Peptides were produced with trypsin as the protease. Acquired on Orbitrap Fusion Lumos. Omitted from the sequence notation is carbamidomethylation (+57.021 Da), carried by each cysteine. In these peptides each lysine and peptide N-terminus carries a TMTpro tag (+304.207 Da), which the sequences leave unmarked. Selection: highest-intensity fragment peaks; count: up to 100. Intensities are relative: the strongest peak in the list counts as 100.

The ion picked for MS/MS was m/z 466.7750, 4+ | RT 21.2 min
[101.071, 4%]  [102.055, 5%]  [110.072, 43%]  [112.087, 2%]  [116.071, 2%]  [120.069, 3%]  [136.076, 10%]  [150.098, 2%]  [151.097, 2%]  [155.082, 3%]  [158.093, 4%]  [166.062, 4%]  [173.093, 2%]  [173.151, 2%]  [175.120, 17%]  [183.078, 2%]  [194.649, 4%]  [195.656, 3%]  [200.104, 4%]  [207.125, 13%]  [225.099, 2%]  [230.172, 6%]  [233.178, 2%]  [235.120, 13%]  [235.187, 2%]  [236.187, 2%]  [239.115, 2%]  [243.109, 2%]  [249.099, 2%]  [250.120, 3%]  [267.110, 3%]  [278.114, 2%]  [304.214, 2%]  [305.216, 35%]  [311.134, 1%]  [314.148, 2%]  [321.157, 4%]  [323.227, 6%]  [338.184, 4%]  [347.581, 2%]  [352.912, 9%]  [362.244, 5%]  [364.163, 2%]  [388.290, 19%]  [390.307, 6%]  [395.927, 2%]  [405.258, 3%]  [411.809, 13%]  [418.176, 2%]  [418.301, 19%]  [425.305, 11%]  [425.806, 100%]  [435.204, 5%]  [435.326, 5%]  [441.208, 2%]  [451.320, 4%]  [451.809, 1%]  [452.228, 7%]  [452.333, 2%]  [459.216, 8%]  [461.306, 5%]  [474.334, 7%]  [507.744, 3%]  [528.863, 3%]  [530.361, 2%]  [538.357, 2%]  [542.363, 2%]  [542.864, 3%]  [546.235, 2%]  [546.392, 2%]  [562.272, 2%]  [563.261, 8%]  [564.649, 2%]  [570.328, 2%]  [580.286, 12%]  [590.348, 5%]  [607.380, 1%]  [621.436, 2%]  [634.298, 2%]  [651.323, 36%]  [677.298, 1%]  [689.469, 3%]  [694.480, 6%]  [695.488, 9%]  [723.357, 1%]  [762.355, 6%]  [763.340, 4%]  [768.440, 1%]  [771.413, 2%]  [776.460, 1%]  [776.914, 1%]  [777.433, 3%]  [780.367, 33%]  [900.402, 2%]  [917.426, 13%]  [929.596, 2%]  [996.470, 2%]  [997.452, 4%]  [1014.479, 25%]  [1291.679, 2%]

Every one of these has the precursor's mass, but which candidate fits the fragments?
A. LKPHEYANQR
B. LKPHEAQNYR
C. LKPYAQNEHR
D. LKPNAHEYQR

B, i.e. LKPHEAQNYR.

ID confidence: 0.99
Peak annotations: Imm-Q (101.071), Imm-E (102.055), Imm-H (110.072), Imm-R-NH3 (112.087), Imm-Y (136.076), y1-NH3 (158.093), y1 (175.120), int AQ (200.104), int PH-CO (207.125), int PH (235.120), int HE-CO (239.115), int QN (243.109), int HE-H2O (249.099), int NY-CO (250.120), int HE (267.110), int NY (278.114), tag ion (305.216), int AQN (314.148), y2-NH3 (321.157), y2 (338.184), b4^3 (362.244), int PHE (364.163), a1 (390.307), b5^3 (405.258), b1 (418.301), b2^2 (425.806), y3-NH3 (435.204), y3 (452.228), y7^2 (459.216), b3^2 (474.334), y8^2 (507.744), int KP (530.361), b4^2 (542.864), y4-H2O (562.272), y4-NH3 (563.261), y4 (580.286), b5^2 (607.380), y5-NH3 (634.298), y5 (651.323), int PHEAQN (677.298), y6-H2O (762.355), y6-NH3 (763.340), y6 (780.367), y7-NH3 (900.402), y7 (917.426), y8-H2O (996.470), y8-NH3 (997.452), y8 (1014.479)